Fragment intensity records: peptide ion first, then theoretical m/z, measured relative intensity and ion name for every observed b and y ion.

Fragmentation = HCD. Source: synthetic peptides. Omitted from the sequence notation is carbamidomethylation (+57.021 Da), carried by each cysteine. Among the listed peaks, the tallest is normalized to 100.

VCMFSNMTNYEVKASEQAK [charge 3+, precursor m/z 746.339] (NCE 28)
-----
147.113 7 [y1],
218.150 5 [y2],
260.106 81 [b2],
346.208 5 [y3],
391.147 20 [b3],
475.251 2 [y4],
538.215 2 [b4],
562.283 8 [y5],
576.798 1 [y10^2+],
633.320 14 [y6],
633.820 5 [y11^2+],
684.344 21 [y12^2+],
749.864 14 [y13^2+],
761.415 16 [y7],
806.885 19 [y14^2+],
850.401 66 [y15^2+],
860.484 8 [y8],
923.936 75 [y16^2+],
989.456 100 [y17^2+],
1069.471 7 [y18^2+],
1152.589 8 [y10],
1266.632 9 [y11],
1367.680 8 [y12],
1498.721 2 [y13]
-----

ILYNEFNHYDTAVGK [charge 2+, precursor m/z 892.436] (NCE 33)
-----
147.113 19 [y1],
204.134 100 [y2],
227.175 55 [b2],
303.203 38 [y3],
374.240 14 [y4],
390.239 7 [b3],
475.287 25 [y5],
502.743 2 [y9^2+],
504.282 2 [b4],
576.278 4 [y10^2+],
590.314 16 [y6],
633.324 5 [b5],
640.799 5 [y11^2+],
697.820 13 [y12^2+],
705.820 2 [b11^2+],
753.378 22 [y7],
779.352 29 [y13^2+],
835.894 13 [y14^2+],
890.437 21 [y8],
894.436 3 [b7],
1004.480 20 [y9],
1031.495 9 [b8],
1151.548 19 [y10],
1194.558 6 [b9],
1280.591 10 [y11],
1309.585 9 [b10],
1394.634 14 [y12],
1410.632 5 [b11],
1481.670 8 [b12],
1557.697 10 [y13],
1580.738 4 [b13]
-----

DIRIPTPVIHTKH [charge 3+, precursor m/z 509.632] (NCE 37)
-----
156.077 100 [y1],
193.113 1 [y3^2+],
229.118 9 [b2],
261.643 11 [y4^2+],
284.172 11 [y2],
298.182 11 [b5^2+],
318.185 6 [y5^2+],
348.706 6 [b6^2+],
367.719 1 [y6^2+],
385.219 41 [y3],
397.232 6 [b7^2+],
416.245 10 [y7^2+],
446.766 1 [b8^2+],
498.303 50 [b4],
522.278 30 [y4],
571.838 2 [y10^2+],
595.356 1 [b5],
635.362 22 [y5],
696.404 57 [b6],
734.431 7 [y6],
831.484 13 [y7],
892.525 19 [b8],
1005.609 8 [b9]
-----

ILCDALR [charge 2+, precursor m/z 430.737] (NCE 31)
-----
175.119 9 [y1],
227.175 7 [b2],
288.203 2 [y2],
317.652 4 [y5^2+],
359.240 17 [y3],
374.195 3 [y6^2+],
387.206 1 [b3],
474.267 17 [y4],
634.298 100 [y5],
747.382 40 [y6]
-----

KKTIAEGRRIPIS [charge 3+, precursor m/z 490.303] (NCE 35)
-----
106.050 4 [y1],
129.102 31 [b2^2+],
257.197 3 [b2],
316.187 2 [y3],
399.751 18 [y7^2+],
499.791 4 [y9^2+],
556.333 10 [y10^2+],
606.857 100 [y11^2+],
670.904 96 [y12^2+],
671.409 62 [b6]
-----

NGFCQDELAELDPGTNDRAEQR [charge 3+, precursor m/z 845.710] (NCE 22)
-----
172.072 8 [b2],
175.119 1 [y1],
303.178 4 [y2],
319.140 26 [b3],
330.183 2 [y5^2+],
479.171 6 [b4],
523.752 1 [y9^2+],
572.279 100 [y10^2+],
607.229 3 [b5],
629.792 18 [y11^2+],
686.334 15 [y12^2+],
722.256 4 [b6],
750.856 26 [y13^2+],
786.374 52 [y14^2+],
842.916 28 [y15^2+],
851.299 3 [b7],
907.437 24 [y16^2+],
964.383 4 [b8],
964.951 42 [y17^2+],
1028.980 36 [y18^2+],
1035.420 3 [b9],
1108.995 67 [y19^2+],
1116.977 1 [b20^2+],
1143.550 8 [y10],
1164.463 2 [b10],
1182.530 6 [y20^2+],
1211.040 2 [y21^2+],
1277.547 3 [b11],
1392.574 8 [b12]
-----

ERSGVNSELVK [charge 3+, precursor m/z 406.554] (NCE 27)
-----
147.113 40 [y1],
215.606 2 [b4^2+],
246.181 22 [y2],
286.151 3 [b2],
288.174 6 [y5^2+],
359.265 35 [y3],
430.204 100 [b4],
488.308 19 [y4],
529.273 68 [b5],
544.807 7 [y10^2+],
575.340 56 [y5],
643.316 19 [b6],
689.383 52 [y6],
730.348 7 [b7],
859.390 7 [b8]
-----

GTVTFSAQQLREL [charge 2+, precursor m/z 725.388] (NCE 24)
-----
132.102 2 [y1],
159.076 4 [b2],
258.145 9 [b3],
261.145 8 [y2],
359.193 34 [b4],
417.246 48 [y3],
472.762 1 [y8^2+],
506.261 13 [b5],
530.330 30 [y4],
546.296 8 [y9^2+],
593.293 7 [b6],
595.320 12 [b11^2+],
596.820 20 [y10^2+],
646.354 14 [y11^2+],
658.388 28 [y5],
659.841 20 [b12^2+],
664.330 5 [b7],
786.447 40 [y6],
792.389 5 [b8],
857.484 38 [y7],
920.447 7 [b9],
944.516 100 [y8],
1033.531 10 [b10],
1091.584 52 [y9],
1189.632 15 [b11],
1192.632 44 [y10],
1291.700 3 [y11],
1318.675 2 [b12]
-----

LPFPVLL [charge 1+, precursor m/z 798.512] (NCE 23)
-----
211.144 11 [b2],
245.186 8 [y2],
358.213 21 [b3],
441.307 100 [y4],
455.265 8 [b4],
554.334 48 [b5],
588.376 32 [y5],
667.418 78 [b6],
685.428 38 [y6]
-----

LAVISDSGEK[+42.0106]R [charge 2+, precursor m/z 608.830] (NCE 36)
-----
175.119 11 [y1],
185.128 89 [b2],
284.197 41 [b3],
345.224 21 [y2],
397.281 1 [b4],
474.267 2 [y3],
531.289 9 [y4],
618.321 63 [y5],
733.348 25 [y6],
820.380 100 [y7],
933.464 54 [y8],
1032.532 16 [y9],
1103.569 6 [y10]
-----

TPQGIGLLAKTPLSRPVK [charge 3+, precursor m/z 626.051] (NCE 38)
-----
147.113 11 [y1],
199.108 14 [b2],
246.181 2 [y2],
327.166 3 [b3],
343.234 5 [y3],
384.188 8 [b4],
398.756 20 [y7^2+],
449.279 3 [y8^2+],
490.300 3 [b10^2+],
497.272 3 [b5],
499.335 3 [y4],
548.846 1 [y10^2+],
554.293 3 [b6],
586.367 16 [y5],
605.388 3 [y11^2+],
667.377 6 [b7],
690.440 4 [y13^2+],
699.451 15 [y6],
746.982 1 [y14^2+],
775.493 6 [y15^2+],
780.461 6 [b8],
796.504 100 [y7],
839.522 2 [y16^2+],
851.499 2 [b9],
865.520 3 [b17^2+],
888.049 1 [y17^2+],
897.552 33 [y8],
1025.647 12 [y9],
1096.684 13 [y10],
1209.768 5 [y11],
1322.852 1 [y12],
1379.873 2 [y13]
-----

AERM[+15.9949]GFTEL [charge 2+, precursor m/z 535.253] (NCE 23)
-----
132.102 28 [y1],
201.087 9 [b2],
261.145 19 [y2],
354.660 2 [b6^2+],
357.188 5 [b3],
362.192 17 [y3],
405.184 21 [b7^2+],
469.705 100 [b8^2+],
499.734 2 [y8^2+],
504.223 11 [b4],
509.261 2 [y4],
561.245 6 [b5],
708.313 50 [b6],
713.317 2 [y6],
809.361 66 [b7],
869.419 9 [y7],
938.404 56 [b8]
-----